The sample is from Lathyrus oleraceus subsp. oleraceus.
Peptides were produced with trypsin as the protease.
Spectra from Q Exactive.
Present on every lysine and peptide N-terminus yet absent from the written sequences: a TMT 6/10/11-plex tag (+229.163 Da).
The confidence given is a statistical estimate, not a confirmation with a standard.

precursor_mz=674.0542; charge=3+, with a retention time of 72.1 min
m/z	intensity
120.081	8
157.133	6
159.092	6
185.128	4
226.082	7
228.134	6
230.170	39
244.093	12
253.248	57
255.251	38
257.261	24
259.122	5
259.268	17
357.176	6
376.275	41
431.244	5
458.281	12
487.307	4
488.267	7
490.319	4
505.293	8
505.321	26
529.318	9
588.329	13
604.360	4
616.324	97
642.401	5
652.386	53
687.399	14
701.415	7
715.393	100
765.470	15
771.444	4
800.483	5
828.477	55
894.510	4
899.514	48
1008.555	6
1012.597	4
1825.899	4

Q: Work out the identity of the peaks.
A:
y1 +K: 376.275
y2 +E: 505.321
y3 +F: 652.386
y4 +I: 765.470
y5 +E: 894.510
y6 +N: 1008.555
b2 +SN: 431.244
b3 +G: 488.267
b4 +Q: 616.324
b5 +V: 715.393
b6 +L: 828.477
b7 +A: 899.514
b8 +I: 1012.597
y2-H2O: 487.307
y8-NH3²⁺: 588.329
a5: 687.399
a6: 800.483
int LA-CO: 157.133
int LA: 185.128
int NE-H2O: 226.082
int QV: 228.134
int NE: 244.093
int INE: 357.176
immonium F: 120.081
intact tag: 230.170

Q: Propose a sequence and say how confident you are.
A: SNGQVLAINEIFEK
Estimated probability: 0.99
Not ruled out: none found

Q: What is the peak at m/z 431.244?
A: m/z 431.244 is assigned as b2, that is, the first 2 residues (SN), charge 1+.

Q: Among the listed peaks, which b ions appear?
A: b2, b3, b4, b5, b6, b7 and b8.